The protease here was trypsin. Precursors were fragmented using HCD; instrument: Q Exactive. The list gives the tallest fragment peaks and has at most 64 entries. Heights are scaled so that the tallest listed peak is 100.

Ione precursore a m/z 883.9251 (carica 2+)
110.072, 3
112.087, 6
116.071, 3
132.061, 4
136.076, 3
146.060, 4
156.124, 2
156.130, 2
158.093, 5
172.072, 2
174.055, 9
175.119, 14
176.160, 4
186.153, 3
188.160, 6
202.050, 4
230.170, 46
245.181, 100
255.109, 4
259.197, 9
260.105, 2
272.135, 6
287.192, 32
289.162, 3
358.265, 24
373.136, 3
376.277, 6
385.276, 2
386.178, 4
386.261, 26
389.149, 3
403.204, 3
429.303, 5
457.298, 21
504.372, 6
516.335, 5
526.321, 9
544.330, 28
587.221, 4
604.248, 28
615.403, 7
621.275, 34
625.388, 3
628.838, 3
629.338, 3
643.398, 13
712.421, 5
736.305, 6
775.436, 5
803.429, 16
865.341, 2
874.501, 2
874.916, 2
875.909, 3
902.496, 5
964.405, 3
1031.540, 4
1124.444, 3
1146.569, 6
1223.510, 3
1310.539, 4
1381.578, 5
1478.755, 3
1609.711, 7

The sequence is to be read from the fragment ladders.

The 2+ precursor at m/z 883.9251 corresponds to a neutral mass of 1765.836 Da.

We read the y series from the C-terminus, starting from water plus a proton (19.018):
y1 175.119: +156.101 = R
y2 289.162: +114.043 = N
y3 403.204: +114.042 = N
y(n) 621.275: +218.071 = a gap that may be A + M(+15.99), or M + S (this step gives no order)
y(n) 736.305: +115.030 = D
y(n) 865.341: +129.036 = E
y(n) 964.405: +99.064 = V
y(n) 1124.444: +160.039 = C(+57.02)
y(n) 1223.510: +99.066 = V
y(n) 1310.539: +87.029 = S
y(n) 1381.578: +71.039 = A
Taking the last y ion from MH+ leaves 385.26 = a gap that may be R, or G + V, after taking off the terminal +229.16 (this step gives no order)

Series: b; read from: N-terminus; start: a proton (1.007):
b1 287.192: +286.185 = G with the terminal +229.16
b2 386.261: +99.069 = V
b3 457.298: +71.037 = A
b4 544.330: +87.032 = S
b5 643.398: +99.068 = V
b6 803.429: +160.031 = C(+57.02)
b7 902.496: +99.067 = V
b8 1031.540: +129.044 = E
b9 1146.569: +115.029 = D

Together the steps give (+229.16)-GVASVC(+57.02)VED[218.071]NNR, with each open stretch written as its mass.

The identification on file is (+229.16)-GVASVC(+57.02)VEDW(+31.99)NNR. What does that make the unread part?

- W(+31.99): calculated 218.069, observed 218.071
Total: 1765.826 Da calculated, 1765.836 Da from the precursor.

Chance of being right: 90%
Annotated peaks:
m/z 230.170: cleaved tag
m/z 621.275: y4
m/z 287.192: b1
m/z 544.330: b4
m/z 604.248: y4-NH3
m/z 386.261: b2
m/z 358.265: a2
m/z 457.298: b3
m/z 803.429: b6
m/z 175.119: y1
m/z 643.398: b5
m/z 259.197: a1
m/z 526.321: b4-H2O
m/z 615.403: a5
m/z 736.305: y5
m/z 272.135: y2-NH3
m/z 112.087: Imm-R-NH3
m/z 1146.569: b9
m/z 775.436: a6
m/z 429.303: a3
m/z 516.335: a4
m/z 1381.578: y11
m/z 158.093: y1-NH3
m/z 902.496: b7
m/z 1310.539: y10
m/z 1031.540: b8
m/z 386.178: y3-NH3
m/z 1124.444: y8
m/z 403.204: y3
m/z 289.162: y2
m/z 625.388: b5-H2O
m/z 1223.510: y9
m/z 389.149: int(C(+57.02)VE)
m/z 964.405: y7
m/z 260.105: int(VC(+57.02))
m/z 874.916: p-H2O++
m/z 865.341: y6
m/z 874.501: a7